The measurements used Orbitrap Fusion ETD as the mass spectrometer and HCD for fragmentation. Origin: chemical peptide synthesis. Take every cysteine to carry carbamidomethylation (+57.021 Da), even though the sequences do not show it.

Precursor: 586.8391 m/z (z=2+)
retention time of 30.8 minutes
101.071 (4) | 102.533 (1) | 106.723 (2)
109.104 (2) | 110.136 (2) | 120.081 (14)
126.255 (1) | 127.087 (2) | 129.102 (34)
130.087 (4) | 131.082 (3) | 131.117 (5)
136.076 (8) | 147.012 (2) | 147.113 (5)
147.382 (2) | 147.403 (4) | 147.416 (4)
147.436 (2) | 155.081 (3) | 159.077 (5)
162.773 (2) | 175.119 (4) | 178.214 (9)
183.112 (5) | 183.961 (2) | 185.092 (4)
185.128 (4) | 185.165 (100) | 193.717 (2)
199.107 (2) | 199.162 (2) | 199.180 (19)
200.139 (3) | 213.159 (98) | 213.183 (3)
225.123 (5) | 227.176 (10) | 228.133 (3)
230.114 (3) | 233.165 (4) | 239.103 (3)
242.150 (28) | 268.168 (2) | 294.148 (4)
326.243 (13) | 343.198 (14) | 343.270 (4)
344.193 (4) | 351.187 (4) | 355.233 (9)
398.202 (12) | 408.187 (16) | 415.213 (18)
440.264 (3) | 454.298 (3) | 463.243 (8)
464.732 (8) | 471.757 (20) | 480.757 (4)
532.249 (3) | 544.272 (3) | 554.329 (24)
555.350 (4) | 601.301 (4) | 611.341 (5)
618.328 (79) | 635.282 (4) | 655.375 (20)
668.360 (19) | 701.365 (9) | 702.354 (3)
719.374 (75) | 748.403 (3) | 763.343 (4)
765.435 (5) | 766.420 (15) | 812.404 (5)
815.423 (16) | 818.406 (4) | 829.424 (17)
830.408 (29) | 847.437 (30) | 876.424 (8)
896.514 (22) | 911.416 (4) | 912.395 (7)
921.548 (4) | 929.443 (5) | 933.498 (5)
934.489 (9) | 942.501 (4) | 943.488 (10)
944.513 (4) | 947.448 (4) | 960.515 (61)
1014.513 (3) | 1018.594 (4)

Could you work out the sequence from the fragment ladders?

Taking the precursor at m/z 586.8391 with its charge of 2+, we get a neutral mass of 1171.664 Da.

y series, reading in from the C-terminus, initial value water plus a proton (19.018):
y1 147.113: +128.095 = K
y2 294.148: +147.035 = M(+15.99)
y3 408.187: +114.039 = N
y5 618.328: +210.141 = a gap that fits L/I + P (order open)
y6 719.374: +101.046 = T
y7 847.437: +128.063 = Q
y8 960.515: +113.078 = L/I
From the last y ion to the whole peptide (MH+): 212.16 = a gap that fits L/I + V (order open)

Start at 1.007 (a proton) and follow the b series from the N-terminus:
b2 213.159: +212.152 = a gap that fits L/I + V (order open)
b3 326.243: +113.084 = L/I
b4 454.298: +128.055 = Q
b5 555.350: +101.052 = T

Reading, N- to C-terminus: <212.152>LQT<210.141>NM(ox)K (unresolved stretches are given as masses). Leu and Ile weigh the same, so both are written L.

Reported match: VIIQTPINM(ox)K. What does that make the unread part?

212.152 = VI (calculated 212.152)
210.141 = PI (calculated 210.137)
Peptide mass: 1171.663 Da (calculated).

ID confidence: 99%
Fragment annotation: imm. Q = 101.071, y1-H2O = 129.102, y1-NH3 = 130.087, y1 = 147.113, a2 = 185.165, int. TP = 199.107, int. II-CO = 199.180, int. IN-CO = 200.139, b2 = 213.159, int. II = 227.176, int. IN = 228.133, int. QT = 230.114, int. IQ = 242.150, y2 = 294.148, b3 = 326.243, int. IQT = 343.198, y3-CH4SO = 344.193, y6-H2O^2 = 351.187, int. IIQ = 355.233, y3 = 408.187, y7-H2O^2 = 415.213, b4 = 454.298, y8-H2O^2 = 471.757, y8^2 = 480.757, y5-CH4SO = 554.329, b5 = 555.350, y5-NH3 = 601.301, y5 = 618.328, y6-CH4SO = 655.375, y6-H2O = 701.365, y6-NH3 = 702.354, y6 = 719.374, y7-H2O = 829.424, y7-NH3 = 830.408, y7 = 847.437, y8-CH4SO = 896.514, y8-H2O = 942.501, y8-NH3 = 943.488, y8 = 960.515